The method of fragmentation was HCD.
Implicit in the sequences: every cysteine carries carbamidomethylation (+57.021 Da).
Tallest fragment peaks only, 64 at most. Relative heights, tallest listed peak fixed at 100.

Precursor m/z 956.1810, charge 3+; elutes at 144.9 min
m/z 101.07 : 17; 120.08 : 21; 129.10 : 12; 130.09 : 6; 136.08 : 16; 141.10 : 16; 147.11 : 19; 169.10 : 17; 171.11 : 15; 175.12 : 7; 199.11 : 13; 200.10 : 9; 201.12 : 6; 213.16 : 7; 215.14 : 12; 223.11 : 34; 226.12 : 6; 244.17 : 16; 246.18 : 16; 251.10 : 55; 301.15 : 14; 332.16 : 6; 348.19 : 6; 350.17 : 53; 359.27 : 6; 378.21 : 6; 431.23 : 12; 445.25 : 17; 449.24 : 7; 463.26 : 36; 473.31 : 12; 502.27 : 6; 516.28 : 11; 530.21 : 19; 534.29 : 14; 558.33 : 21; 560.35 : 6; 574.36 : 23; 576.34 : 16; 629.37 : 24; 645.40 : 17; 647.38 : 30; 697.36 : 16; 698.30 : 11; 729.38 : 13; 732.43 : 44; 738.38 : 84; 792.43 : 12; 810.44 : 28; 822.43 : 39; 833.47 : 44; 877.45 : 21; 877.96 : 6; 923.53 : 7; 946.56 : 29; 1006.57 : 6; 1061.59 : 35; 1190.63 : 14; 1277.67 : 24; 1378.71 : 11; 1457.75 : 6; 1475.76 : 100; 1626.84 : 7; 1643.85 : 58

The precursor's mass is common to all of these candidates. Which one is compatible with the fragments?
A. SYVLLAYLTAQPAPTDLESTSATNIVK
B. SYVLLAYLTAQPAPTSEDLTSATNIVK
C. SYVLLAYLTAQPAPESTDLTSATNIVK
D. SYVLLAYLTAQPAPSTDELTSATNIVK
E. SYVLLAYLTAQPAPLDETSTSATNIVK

Candidate B: SYVLLAYLTAQPAPTSEDLTSATNIVK. Count the b and y ions that match: 21 for A, 24 for B, 22 for C, 22 for D and 20 for E.

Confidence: high, 99%
Ion assignments:
  147.11 y1
  246.18 y2
  359.27 y3
  473.31 y4
  574.36 y5
  645.40 y6
  732.43 y7
  833.47 y8
  946.56 y9
  1061.59 y10
  1190.63 y11
  1277.67 y12
  1378.71 y13
  1475.76 y14
  738.38 y14++
  1643.85 y16
  822.43 y16++
  251.10 b2
  350.17 b3
  463.26 b4
  576.34 b5
  647.38 b6
  810.44 b7
  923.53 b8
  129.10 y1-H2O
  130.09 y1-NH3
  1457.75 y14-H2O
  729.38 y14-H2O++
  877.45 y17-H2O++
  332.16 b3-H2O
  445.25 b4-H2O
  558.33 b5-H2O
  629.37 b6-H2O
  792.43 b7-H2O
  1006.57 b9-H2O
  223.11 a2
  141.10 int(PA-CO)
  169.10 int(PA)
  171.11 int(PT-CO)
  199.11 int(PT)
  200.10 int(AQ)
  213.16 int(VL)
  215.14 int(LT)
  226.12 int(QP)
  301.15 int(TAQ)
  348.19 int(LAY)
  378.21 int(YLT)
  449.24 int(AYLT)
  530.21 int(PTSED)
  101.07 imm(Q)
  136.08 imm(Y)